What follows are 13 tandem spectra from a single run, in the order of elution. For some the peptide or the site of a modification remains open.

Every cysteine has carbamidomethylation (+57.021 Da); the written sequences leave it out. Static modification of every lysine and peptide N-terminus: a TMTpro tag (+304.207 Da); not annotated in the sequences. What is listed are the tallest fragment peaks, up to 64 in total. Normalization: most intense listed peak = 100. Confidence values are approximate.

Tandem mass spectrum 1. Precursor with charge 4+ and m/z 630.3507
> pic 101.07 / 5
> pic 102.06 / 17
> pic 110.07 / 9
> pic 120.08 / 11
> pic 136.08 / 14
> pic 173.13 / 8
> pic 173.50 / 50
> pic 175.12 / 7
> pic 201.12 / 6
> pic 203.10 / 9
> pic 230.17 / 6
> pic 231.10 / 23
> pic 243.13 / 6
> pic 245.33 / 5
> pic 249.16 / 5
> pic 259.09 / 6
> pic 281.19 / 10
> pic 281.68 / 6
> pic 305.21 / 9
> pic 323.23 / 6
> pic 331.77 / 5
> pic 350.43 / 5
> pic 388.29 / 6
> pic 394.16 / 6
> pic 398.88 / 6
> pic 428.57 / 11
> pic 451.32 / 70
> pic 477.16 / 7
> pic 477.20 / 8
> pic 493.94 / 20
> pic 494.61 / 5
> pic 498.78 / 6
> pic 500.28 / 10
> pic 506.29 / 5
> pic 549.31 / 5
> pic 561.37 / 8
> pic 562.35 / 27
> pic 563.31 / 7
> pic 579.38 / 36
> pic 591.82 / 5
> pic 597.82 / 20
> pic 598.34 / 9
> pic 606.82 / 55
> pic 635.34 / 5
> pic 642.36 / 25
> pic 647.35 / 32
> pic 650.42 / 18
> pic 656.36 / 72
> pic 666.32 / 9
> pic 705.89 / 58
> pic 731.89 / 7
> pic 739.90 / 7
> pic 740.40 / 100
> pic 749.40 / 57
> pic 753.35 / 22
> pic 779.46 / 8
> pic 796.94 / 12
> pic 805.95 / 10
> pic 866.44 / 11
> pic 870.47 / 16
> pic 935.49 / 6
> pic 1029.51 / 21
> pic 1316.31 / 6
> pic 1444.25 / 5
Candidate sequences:
#1 AREPHTESVVSIEEAQK (99%)
Theoretical neutral mass: 2517.3684 Da
Labelled peaks: 451.32 y1; 579.38 y2; 650.42 y3; 779.46 y4; 498.78 b6^2+; 563.31 b7^2+; 606.82 b8^2+; 656.36 b9^2+; 705.89 b10^2+; 749.40 b11^2+; 805.95 b12^2+; 870.47 b13^2+; 561.37 y2-H2O; 562.35 y2-NH3; 281.68 y2-NH3^2+; 597.82 b8-H2O^2+; 740.40 b11-H2O^2+; 796.94 b12-H2O^2+; 173.13 internal-SI-CO; 201.12 internal-SI; 203.10 internal-TE-CO; 231.10 internal-TE; 243.13 internal-IE; 259.09 internal-EE; 101.07 Imm-Q; 102.06 Imm-E; 110.07 Imm-H; 305.21 intact tag

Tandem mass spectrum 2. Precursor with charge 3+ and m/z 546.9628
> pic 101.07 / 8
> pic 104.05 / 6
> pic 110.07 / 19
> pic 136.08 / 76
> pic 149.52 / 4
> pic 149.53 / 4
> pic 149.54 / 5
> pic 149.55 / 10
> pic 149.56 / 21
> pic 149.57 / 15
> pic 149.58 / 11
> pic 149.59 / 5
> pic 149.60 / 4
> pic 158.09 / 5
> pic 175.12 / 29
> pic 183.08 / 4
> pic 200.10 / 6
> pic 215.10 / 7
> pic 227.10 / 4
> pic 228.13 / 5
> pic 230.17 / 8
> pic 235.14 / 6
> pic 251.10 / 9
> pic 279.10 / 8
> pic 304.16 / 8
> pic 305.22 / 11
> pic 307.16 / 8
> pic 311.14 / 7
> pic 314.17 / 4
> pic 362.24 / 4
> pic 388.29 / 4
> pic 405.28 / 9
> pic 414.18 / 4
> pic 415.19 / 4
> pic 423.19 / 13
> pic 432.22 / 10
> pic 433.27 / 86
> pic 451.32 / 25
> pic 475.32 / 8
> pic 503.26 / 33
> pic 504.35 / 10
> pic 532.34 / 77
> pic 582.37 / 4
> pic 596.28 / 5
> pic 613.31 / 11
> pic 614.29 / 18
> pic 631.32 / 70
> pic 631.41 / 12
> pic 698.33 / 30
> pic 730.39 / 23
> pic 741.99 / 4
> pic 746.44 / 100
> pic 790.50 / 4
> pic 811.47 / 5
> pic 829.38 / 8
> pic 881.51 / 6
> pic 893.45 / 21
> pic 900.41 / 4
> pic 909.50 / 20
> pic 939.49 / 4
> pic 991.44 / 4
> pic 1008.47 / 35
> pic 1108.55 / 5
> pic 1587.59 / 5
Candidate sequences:
#1 QVVDYVQAQER (99%)
Theoretical neutral mass: 1637.8698 Da
Labelled peaks: 175.12 y1; 304.16 y2; 432.22 y3; 503.26 y4; 631.32 y5; 730.39 y6; 893.45 y7; 1008.47 y8; 433.27 b1; 532.34 b2; 631.41 b3; 746.44 b4; 909.50 b5; 158.09 y1-NH3; 415.19 y3-NH3; 613.31 y5-H2O; 614.29 y5-NH3; 307.16 y5-H2O^2+; 991.44 y8-NH3; 405.28 a1; 504.35 a2; 881.51 a5; 200.10 internal-QA; 215.10 internal-VD; 228.13 internal-VQ; 251.10 internal-DY-CO; 279.10 internal-DY; 314.17 internal-VVD; 101.07 Imm-Q; 136.08 Imm-Y; 305.22 intact tag

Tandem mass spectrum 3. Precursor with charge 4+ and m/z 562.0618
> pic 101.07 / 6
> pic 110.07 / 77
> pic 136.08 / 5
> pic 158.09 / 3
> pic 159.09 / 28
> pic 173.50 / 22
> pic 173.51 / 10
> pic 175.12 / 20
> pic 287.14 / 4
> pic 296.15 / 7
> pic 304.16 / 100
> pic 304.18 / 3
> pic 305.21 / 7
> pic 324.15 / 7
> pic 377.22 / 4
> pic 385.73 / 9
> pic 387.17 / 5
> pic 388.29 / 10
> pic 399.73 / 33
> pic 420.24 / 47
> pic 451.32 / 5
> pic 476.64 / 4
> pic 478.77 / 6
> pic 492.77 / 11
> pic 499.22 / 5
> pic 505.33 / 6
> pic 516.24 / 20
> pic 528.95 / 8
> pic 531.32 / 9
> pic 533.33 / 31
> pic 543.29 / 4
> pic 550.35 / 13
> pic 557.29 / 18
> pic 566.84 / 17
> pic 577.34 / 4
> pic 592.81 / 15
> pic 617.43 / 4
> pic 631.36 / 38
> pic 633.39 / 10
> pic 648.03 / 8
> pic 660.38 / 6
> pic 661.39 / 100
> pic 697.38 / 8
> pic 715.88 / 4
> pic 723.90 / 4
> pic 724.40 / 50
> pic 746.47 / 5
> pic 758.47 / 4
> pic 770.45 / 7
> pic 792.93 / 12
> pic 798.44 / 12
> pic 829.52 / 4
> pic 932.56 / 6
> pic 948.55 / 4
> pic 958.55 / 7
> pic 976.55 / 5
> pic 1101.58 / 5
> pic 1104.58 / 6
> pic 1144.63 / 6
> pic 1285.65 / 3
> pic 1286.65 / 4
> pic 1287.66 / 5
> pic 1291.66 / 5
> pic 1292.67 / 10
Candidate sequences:
#1 DIQHWEALKPDER (99%)
Theoretical neutral mass: 2244.2148 Da
Labelled peaks: 175.12 y1; 304.16 y2; 516.24 y4; 948.55 y5; 531.32 y6^2+; 566.84 y7^2+; 631.36 y8^2+; 724.40 y9^2+; 792.93 y10^2+; 528.95 y10^3+; 420.24 b1; 533.33 b2; 661.39 b3; 798.44 b4; 399.73 b4^2+; 492.77 b5^2+; 557.29 b6^2+; 592.81 b7^2+; 577.34 b9^3+; 648.03 b11^3+; 158.09 y1-NH3; 287.14 y2-NH3; 499.22 y4-NH3; 715.88 y9-NH3^2+; 505.33 a2; 633.39 a3; 770.45 a4; 296.15 internal-HW-CO; 324.15 internal-HW; 387.17 internal-WEA; 617.43 internal-ALK; 746.47 internal-EALK; 758.47 internal-LKPD; 101.07 Imm-Q; 110.07 Imm-H; 159.09 Imm-W; 305.21 intact tag

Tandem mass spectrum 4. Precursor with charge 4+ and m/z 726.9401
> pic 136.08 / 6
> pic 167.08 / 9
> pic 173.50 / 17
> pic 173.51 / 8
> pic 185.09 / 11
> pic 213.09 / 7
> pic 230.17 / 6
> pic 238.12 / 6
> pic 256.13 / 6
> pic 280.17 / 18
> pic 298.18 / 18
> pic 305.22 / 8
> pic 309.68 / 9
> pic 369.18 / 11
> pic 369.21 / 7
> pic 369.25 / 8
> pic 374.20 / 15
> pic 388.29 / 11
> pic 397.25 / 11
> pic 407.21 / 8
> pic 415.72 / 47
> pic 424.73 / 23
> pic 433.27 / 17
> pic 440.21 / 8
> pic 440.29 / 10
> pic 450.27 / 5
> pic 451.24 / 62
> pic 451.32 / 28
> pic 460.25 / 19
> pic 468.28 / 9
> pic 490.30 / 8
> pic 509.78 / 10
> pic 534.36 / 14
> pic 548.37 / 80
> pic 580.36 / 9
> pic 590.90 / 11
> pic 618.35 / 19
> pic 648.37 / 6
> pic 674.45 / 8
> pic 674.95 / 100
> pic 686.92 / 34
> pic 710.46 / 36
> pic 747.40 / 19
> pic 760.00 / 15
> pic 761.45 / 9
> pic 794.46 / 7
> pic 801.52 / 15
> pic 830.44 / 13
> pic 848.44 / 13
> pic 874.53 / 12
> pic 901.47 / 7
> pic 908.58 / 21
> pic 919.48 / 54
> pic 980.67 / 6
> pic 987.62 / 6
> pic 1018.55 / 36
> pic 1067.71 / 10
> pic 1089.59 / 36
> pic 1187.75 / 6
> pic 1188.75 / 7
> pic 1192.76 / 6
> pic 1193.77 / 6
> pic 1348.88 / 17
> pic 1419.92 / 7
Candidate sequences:
#1 QGQETAVAPSLVAPALSKPK (99%)
Theoretical neutral mass: 2903.7266 Da
Labelled peaks: 451.32 y1; 548.37 y2; 980.67 y3; 1067.71 y4; 534.36 y4^2+; 590.90 y5^2+; 1348.88 y7; 674.95 y7^2+; 1419.92 y8; 710.46 y8^2+; 760.00 y9^2+; 908.58 y12^2+; 433.27 b1; 490.30 b2; 618.35 b3; 747.40 b4; 848.44 b5; 919.48 b6; 1018.55 b7; 1089.59 b8; 830.44 b5-H2O; 901.47 b6-H2O; 167.08 internal-PS-H2O; 185.09 internal-PS; 238.12 internal-APS-H2O; 256.13 internal-APS; 280.17 internal-PSL-H2O; 298.18 internal-PSL; 369.21 internal-APSL; 397.25 internal-PSLV; 468.28 internal-PSLVA; 801.52 internal-PALSK; 305.22 intact tag

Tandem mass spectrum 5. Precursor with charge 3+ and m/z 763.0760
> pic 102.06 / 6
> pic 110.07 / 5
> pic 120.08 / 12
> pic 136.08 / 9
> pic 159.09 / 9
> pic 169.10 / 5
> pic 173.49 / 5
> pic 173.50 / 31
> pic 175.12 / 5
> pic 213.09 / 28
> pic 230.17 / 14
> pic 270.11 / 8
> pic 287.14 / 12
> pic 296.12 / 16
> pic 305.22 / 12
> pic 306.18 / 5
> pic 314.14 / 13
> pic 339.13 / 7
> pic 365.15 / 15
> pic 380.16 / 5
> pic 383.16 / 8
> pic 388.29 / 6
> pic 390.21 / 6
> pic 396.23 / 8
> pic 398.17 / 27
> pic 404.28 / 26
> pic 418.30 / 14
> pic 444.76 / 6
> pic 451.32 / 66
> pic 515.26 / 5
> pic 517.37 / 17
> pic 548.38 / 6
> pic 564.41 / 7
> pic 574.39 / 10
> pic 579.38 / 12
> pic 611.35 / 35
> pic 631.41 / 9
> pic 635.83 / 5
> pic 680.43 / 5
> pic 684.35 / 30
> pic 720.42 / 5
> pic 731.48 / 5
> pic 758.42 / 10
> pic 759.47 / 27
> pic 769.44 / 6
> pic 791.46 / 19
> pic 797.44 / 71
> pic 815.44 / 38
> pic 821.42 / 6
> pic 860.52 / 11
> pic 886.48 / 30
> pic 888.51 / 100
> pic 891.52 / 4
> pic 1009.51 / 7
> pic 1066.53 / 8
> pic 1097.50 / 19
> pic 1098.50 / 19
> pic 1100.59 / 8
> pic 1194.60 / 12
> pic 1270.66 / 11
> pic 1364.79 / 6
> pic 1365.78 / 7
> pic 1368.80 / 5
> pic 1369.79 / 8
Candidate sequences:
#1 VLGGQEPDTSIAGFCK (90%)
Theoretical neutral mass: 2286.2175 Da
Labelled peaks: 451.32 y1; 611.35 y2; 306.18 y2^2+; 758.42 y3; 815.44 y4; 886.48 y5; 404.28 b1; 517.37 b2; 574.39 b3; 631.41 b4; 759.47 b5; 888.51 b6; 1100.59 b8; 1270.66 b10-H2O; 731.48 a5; 860.52 a6; 213.09 internal-PD; 296.12 internal-PDT-H2O; 314.14 internal-PDT; 102.06 Imm-E; 120.08 Imm-F; 305.22 intact tag

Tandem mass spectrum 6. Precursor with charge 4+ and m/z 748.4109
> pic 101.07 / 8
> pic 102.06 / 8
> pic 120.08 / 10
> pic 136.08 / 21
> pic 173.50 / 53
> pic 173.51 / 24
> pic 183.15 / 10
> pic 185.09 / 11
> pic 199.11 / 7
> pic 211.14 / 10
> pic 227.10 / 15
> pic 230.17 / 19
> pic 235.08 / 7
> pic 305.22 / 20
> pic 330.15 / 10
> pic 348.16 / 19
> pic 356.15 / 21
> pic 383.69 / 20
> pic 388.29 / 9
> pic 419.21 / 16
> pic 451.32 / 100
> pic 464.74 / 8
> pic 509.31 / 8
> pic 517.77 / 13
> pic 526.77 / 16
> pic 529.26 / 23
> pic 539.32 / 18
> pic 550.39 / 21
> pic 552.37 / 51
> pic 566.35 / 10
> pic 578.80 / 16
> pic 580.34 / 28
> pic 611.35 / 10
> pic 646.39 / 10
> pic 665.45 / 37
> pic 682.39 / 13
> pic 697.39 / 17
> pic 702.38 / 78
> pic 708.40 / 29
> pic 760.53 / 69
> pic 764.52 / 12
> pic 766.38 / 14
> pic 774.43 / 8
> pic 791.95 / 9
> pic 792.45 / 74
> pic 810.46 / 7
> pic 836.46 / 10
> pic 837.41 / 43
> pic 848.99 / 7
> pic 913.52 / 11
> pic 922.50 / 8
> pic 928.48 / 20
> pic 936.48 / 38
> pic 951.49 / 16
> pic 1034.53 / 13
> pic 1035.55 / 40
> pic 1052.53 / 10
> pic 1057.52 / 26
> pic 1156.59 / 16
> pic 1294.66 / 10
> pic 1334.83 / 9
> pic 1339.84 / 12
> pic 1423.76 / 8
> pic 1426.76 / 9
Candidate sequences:
#1 FGAQQDTIEIPEKDLMDK (99%)
Theoretical neutral mass: 2989.6252 Da
Labelled peaks: 451.32 y1; 566.35 y2; 697.39 y3; 792.45 y8^2+; 848.99 y9^2+; 913.52 y10^2+; 509.31 b2; 580.34 b3; 708.40 b4; 836.46 b5; 951.49 b6; 1052.53 b7; 1294.66 b9; 1034.53 b7-H2O; 774.43 internal-PEKD; 101.07 Imm-Q; 102.06 Imm-E; 120.08 Imm-F; 305.22 intact tag

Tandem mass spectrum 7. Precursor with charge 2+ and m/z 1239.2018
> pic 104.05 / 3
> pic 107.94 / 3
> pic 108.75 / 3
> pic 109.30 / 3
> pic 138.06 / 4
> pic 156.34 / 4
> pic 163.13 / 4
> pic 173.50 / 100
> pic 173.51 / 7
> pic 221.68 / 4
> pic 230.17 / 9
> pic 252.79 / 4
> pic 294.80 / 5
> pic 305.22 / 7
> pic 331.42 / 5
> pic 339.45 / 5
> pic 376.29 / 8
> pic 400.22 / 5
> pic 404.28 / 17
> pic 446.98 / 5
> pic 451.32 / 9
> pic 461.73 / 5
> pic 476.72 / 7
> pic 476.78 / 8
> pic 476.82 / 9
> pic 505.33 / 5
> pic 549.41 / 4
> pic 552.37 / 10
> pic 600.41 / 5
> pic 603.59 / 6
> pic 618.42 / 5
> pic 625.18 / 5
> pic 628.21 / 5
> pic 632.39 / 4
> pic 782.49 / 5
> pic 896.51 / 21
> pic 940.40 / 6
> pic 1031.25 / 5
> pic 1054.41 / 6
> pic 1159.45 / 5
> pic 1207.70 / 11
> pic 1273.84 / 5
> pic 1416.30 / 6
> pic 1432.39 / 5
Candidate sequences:
#1 VTLYDPM(ox)SGILTSVQTK (90%)
Theoretical neutral mass: 2476.3744 Da
Labelled peaks: 451.32 y1; 552.37 y2; 404.28 b1; 505.33 b2; 618.42 b3; 896.51 b5; 600.41 b3-H2O; 376.29 a1; 104.05 Imm-M; 305.22 intact tag

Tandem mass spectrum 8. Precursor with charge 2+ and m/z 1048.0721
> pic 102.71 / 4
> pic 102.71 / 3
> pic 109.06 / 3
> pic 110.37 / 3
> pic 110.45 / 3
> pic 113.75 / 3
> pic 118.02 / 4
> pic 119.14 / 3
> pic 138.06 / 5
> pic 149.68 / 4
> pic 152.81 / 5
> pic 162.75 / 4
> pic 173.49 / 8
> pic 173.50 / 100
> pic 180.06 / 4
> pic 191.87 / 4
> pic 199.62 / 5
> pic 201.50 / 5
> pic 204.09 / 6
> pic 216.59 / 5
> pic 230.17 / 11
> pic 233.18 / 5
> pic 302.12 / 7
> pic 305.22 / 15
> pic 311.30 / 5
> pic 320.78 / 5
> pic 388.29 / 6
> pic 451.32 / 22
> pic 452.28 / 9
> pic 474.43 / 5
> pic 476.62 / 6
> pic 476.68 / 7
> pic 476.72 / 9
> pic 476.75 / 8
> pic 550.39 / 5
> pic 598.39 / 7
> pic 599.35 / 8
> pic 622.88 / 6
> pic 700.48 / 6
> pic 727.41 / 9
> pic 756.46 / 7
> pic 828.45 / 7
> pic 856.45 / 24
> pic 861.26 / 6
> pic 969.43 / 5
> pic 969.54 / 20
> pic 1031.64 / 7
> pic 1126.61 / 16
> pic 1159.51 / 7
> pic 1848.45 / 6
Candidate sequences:
#1 FFQELPASDSAFK (99%)
Theoretical neutral mass: 2094.1283 Da
Labelled peaks: 451.32 y1; 598.39 y2; 756.46 y4; 1126.61 y8; 452.28 b1; 599.35 b2; 727.41 b3; 856.45 b4; 969.54 b5; 305.22 intact tag

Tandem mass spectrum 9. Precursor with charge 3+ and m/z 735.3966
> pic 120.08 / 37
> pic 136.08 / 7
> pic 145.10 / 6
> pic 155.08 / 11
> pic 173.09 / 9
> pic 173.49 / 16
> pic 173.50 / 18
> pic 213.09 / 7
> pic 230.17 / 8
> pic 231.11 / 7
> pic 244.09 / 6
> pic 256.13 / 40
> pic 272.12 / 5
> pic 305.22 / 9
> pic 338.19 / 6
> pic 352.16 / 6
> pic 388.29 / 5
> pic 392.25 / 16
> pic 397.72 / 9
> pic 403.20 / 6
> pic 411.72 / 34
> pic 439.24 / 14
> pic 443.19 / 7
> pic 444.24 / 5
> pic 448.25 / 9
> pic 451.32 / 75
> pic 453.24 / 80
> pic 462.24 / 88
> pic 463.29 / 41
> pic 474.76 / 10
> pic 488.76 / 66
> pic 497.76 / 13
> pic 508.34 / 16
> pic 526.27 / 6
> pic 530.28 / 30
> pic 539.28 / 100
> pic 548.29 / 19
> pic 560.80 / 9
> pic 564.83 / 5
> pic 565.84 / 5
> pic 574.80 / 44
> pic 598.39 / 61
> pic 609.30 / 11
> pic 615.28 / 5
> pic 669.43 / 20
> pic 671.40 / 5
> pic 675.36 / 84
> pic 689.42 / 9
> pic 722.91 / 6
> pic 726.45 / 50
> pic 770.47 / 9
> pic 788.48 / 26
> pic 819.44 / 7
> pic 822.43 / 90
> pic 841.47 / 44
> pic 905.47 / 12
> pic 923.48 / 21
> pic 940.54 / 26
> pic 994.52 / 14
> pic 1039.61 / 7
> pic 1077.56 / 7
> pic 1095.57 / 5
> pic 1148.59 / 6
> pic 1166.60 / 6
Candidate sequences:
#1 SPEGFLCSSIEELK (90%)
Theoretical neutral mass: 2203.1692 Da
Labelled peaks: 451.32 y1; 392.25 b1; 675.36 b4; 822.43 b5; 120.08 Imm-F; 305.22 intact tag
Apparently also in the isolation window: SAPDFTATAVVDGAFK (3+, m/z 735.74): 463.29 b2; 598.39 y2; 669.43 y3; 726.45 y4; 841.47 y5; 923.48 b6; 940.54 y6; 994.52 b7; 1039.61 y7; 1095.57 b8; 1166.60 b9

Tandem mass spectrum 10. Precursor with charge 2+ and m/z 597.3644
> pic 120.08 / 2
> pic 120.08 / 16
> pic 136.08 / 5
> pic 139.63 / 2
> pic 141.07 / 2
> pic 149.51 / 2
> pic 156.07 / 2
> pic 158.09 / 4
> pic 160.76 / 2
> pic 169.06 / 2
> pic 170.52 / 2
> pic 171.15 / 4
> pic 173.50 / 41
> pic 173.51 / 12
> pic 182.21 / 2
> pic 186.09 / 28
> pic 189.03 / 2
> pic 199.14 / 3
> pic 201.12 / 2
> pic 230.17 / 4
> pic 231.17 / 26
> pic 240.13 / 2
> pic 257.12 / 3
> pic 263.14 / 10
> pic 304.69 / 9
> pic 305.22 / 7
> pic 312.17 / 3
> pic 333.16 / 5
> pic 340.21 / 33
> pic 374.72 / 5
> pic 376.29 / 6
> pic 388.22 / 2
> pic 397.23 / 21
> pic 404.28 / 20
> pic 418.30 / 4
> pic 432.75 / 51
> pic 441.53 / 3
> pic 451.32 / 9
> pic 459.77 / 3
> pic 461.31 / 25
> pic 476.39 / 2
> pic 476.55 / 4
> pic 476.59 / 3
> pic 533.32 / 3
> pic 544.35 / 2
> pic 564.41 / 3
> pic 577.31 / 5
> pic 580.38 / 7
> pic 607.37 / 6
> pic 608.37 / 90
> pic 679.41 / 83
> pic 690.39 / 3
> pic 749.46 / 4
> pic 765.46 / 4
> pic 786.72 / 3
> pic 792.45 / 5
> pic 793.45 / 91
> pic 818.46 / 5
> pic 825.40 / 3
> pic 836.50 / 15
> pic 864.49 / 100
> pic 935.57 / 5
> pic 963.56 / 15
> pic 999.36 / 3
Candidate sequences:
#1 VGFANAVVL (99%)
Theoretical neutral mass: 1192.7140 Da
Labelled peaks: 231.17 y2; 404.28 b1; 461.31 b2; 608.37 b3; 679.41 b4; 793.45 b5; 864.49 b6; 963.56 b7; 376.29 a1; 580.38 a3; 765.46 a5; 836.50 a6; 935.57 a7; 158.09 internal-AN-CO; 171.15 internal-VV-CO; 186.09 internal-AN; 199.14 internal-VV; 257.12 internal-ANA; 333.16 internal-FAN; 120.08 Imm-F; 305.22 intact tag

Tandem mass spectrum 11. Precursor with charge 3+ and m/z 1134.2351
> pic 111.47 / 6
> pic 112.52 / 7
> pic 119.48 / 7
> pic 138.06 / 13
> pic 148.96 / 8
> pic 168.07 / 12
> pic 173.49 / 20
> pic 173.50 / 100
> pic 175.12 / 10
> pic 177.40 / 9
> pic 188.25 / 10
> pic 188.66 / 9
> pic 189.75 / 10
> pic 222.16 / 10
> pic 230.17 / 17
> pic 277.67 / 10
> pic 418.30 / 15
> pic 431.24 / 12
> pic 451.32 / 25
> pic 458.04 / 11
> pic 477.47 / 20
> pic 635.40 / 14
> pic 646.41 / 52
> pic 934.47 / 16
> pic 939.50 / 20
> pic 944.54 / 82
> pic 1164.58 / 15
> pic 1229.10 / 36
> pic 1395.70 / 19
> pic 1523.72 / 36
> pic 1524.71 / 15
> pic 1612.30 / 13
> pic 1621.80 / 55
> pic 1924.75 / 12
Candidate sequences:
#1 GSPGLLDPCEKDPFDTLATMTDQQR (60%)
Labelled peaks: 175.12 y1; 431.24 y3; 1164.58 y10; 1523.72 y13; 1229.10 y18^2+; 944.54 b7; 939.50 b12^2+; 934.47 internal-PCEKD

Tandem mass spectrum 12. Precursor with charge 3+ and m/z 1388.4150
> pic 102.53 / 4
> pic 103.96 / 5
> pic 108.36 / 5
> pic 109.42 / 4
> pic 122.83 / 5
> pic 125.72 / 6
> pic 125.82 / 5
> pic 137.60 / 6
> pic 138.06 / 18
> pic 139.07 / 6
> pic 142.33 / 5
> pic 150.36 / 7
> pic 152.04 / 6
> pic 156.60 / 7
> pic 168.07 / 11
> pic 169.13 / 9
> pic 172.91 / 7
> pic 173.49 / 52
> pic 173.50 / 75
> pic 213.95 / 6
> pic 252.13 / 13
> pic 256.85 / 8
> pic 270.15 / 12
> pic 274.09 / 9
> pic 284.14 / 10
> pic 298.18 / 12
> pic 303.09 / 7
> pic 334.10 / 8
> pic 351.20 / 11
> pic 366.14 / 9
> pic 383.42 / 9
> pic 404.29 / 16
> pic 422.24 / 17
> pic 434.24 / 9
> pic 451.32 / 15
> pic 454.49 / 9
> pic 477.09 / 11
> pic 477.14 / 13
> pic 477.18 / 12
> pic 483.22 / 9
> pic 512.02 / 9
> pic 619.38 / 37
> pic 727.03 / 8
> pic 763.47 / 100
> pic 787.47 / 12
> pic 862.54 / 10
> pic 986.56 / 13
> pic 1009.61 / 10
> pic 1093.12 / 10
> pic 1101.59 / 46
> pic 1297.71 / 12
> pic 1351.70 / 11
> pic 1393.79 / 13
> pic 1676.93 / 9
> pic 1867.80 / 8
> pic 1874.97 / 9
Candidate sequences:
#1 VSGAPAAQDPVTETPGPVAPAPATPWPLSSFVPSQK (90%)
Theoretical neutral mass: 4162.2236 Da
Labelled peaks: 451.32 y1; 763.47 y4; 862.54 y5; 1009.61 y6; 1393.79 y10; 1676.93 y12; 1093.12 y18^2+; 404.29 b1; 619.38 b4; 787.47 b6; 986.56 b8; 1101.59 b9; 1297.71 b11; 252.13 internal-PGP; 270.15 internal-PAT; 298.18 internal-PVT; 351.20 internal-PGPV; 422.24 internal-PGPVA; 483.22 internal-PAAQD

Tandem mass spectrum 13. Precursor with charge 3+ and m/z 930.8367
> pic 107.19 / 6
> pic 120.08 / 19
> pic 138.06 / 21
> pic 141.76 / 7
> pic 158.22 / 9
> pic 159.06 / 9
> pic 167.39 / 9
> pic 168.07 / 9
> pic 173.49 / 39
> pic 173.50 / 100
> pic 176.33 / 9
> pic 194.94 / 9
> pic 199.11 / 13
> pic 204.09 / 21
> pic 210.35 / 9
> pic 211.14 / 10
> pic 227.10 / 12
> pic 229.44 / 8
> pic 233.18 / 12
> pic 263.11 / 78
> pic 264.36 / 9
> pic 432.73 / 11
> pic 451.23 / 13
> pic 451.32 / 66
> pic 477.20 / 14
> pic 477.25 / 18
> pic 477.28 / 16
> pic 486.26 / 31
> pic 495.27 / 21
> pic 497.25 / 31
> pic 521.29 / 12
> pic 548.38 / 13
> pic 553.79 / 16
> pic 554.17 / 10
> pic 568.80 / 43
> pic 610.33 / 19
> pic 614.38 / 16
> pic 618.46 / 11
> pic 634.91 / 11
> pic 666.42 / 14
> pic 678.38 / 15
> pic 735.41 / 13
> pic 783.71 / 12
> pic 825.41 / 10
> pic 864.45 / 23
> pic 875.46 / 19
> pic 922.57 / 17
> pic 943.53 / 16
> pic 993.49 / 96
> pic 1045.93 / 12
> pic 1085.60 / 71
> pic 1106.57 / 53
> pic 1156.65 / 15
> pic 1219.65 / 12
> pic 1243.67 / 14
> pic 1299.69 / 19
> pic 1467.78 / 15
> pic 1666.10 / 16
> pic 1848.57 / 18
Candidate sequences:
#1 ELMGEEILGASLSAPLTCYK (99%)
Theoretical neutral mass: 2789.4840 Da
Labelled peaks: 451.32 y1; 614.38 y2; 875.46 y4; 1085.60 y6; 1156.65 y7; 1243.67 y8; 678.38 b3; 735.41 b4; 864.45 b5; 993.49 b6; 1106.57 b7; 1219.65 b8; 486.26 y5-NH3^2+

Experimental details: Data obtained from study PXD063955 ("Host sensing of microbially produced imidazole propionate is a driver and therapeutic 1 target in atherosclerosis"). Material from Mus musculus was analysed. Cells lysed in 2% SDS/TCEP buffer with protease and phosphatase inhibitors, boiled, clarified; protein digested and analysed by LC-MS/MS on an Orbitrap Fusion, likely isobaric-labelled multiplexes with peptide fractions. The peptides result from digestion with trypsin. The fragmentation method was HCD, and the measurements were made on Orbitrap Fusion.